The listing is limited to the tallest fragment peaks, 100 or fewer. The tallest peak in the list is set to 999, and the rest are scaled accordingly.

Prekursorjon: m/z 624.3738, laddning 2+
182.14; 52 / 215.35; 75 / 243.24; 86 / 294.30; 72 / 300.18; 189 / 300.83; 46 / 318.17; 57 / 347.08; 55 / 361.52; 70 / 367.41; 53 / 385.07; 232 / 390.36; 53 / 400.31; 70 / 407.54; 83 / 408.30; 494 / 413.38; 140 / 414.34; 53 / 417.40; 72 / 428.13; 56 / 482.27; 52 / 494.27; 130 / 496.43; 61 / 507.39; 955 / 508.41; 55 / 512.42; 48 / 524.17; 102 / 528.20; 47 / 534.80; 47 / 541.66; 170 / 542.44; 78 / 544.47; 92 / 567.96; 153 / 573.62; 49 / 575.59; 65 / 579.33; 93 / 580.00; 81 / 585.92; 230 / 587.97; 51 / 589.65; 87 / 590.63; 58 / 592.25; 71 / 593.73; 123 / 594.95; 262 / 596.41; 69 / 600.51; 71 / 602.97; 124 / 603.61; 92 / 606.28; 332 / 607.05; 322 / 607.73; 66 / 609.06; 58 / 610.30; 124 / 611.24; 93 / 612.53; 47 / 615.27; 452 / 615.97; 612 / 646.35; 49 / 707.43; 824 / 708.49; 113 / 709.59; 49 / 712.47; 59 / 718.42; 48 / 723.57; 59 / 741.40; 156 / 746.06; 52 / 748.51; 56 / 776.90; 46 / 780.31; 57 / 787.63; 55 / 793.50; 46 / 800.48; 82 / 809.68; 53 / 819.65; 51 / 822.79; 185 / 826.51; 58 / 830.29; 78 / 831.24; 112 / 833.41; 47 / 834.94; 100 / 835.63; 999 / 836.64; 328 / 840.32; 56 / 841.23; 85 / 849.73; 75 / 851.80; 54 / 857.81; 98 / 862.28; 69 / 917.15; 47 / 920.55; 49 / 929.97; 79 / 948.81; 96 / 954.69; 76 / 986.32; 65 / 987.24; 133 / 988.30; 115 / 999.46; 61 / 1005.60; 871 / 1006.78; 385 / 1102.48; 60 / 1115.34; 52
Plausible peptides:
1. LWLKRWAFK (high, 90%)
Monoisotopic mass: 1246.7339 Da; Error: -0.7 ppm; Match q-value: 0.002; Source protein: Rho/Rac guanine nucleotide exchange factor 18 (Arhgef18, A0A5F8MPQ3); Order taken from the database: R5-A7, F8-K9
Fragment annotation: y2 at 294.30, b2 at 300.18, b3 at 413.38, b3 isotope at 414.34, b4 at 541.66, y8²⁺ at 567.96, precursor-H2O²⁺ at 615.27, y5 at 707.43, y5 isotope at 708.49, y6 at 835.63, y6 isotope at 836.64, y7 at 948.81, b7 at 954.69

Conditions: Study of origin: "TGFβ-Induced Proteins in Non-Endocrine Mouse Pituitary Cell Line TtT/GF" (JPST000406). This sample is of Mus musculus origin. Sample details: strain: TtT/GF; material: cultured cells; silac mix: vehicle (light) and SB431542 TGFβ receptor I inhibitor (heavy); fraction: fraction 8. Proteins were digested with trypsin. Source instrument: LTQ Orbitrap. Low-resolution MS/MS; allow 0.5 m/z on fragment masses.